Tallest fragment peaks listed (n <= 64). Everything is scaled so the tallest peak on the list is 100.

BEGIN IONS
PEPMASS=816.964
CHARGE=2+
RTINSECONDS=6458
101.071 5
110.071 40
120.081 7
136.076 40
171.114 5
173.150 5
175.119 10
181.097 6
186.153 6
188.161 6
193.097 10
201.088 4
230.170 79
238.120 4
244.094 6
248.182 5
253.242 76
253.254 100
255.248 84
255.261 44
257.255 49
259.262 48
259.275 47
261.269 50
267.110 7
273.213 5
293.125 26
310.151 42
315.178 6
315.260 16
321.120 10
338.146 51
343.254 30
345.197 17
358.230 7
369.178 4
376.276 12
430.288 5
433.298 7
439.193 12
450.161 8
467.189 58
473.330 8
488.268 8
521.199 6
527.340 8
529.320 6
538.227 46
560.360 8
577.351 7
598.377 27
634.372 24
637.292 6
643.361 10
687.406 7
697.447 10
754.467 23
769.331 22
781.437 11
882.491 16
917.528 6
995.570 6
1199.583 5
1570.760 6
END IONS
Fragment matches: 376.276 = y1 | 473.330 = y2 | 560.360 = y3 | 345.197 = b1 | 529.320 = b3 | 643.361 = b4 | 430.288 = a2 | 230.170 = cleaved tag
Potential peptides:
1) (+229.16)-DLANLTTDSPK(+229.16) (strong, 90%)
Share of listed intensity explained: 11% | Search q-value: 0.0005 | Protein's organism: Mytilus galloprovincialis | Observed mass: 1631.913 Da | Residues the ladder does not order: L2-A3, L5-D8

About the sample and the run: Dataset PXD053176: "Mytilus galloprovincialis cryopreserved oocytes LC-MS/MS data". Species of origin: Mytilus galloprovincialis. Sample conditions: material: oocytes; multiplexed conditions: seawater control, DMSO 1.5 M, ethylene glycol 1.5 M, each cryoprotectant with flash freezing or monitored slow freezing; fraction: 4. Cleaved with trypsin. Instrument | LTQ Orbitrap Elite.